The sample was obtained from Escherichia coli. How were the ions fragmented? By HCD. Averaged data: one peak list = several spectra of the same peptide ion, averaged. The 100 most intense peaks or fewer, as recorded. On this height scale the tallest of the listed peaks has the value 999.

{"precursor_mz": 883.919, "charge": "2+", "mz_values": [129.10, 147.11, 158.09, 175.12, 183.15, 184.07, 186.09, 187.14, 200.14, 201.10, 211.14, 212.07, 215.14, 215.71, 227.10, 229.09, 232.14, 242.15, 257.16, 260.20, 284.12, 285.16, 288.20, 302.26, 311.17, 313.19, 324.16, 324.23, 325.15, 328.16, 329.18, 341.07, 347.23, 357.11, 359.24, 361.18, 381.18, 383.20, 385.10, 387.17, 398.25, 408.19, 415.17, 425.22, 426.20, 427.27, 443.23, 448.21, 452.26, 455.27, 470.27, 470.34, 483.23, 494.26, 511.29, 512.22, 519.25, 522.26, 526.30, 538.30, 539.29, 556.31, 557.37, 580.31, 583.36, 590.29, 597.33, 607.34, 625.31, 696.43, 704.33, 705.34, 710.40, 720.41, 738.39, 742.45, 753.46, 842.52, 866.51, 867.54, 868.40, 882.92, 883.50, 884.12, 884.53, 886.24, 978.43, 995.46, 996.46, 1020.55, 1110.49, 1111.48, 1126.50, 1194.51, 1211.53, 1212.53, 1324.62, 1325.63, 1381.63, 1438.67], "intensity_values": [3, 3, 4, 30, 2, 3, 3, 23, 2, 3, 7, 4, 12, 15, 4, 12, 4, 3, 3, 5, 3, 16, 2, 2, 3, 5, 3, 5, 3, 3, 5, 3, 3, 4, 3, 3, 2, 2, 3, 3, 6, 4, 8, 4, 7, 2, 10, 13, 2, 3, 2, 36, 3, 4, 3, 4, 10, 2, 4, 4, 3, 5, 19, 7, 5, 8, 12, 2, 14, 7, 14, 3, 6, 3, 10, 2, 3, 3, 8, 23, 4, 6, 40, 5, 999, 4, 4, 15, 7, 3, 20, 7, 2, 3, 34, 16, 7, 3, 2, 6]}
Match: TLNNLTDQYNAASE[Carbamidomethyl]R
Probability correct: 0.99
PTMs: carbamidomethylation on E14; Matched intensity: 17%; Order not shown by the fragments: T1-L2, Q8-Y9
Peak labels:
y1-17	158.09
y1	175.12
a2	187.14
b2	215.14
b3-18	311.17
b3	329.18
y2	361.18
b4-18	425.22
b4-17	426.20
b4	443.23
y3	448.21
LNNL internal	455.27
y4	519.25
b5-18	538.30
b5-17	539.29
b5	556.31
y5	590.29
y6	704.33
y6 isotope	705.34
y8-17	978.43
y8	995.46
y8 isotope	996.46
y9	1110.49
y9 isotope	1111.48
y10-17	1194.51
y10	1211.53
y10 isotope	1212.53
y11	1324.62
y11 isotope	1325.63
y12	1438.67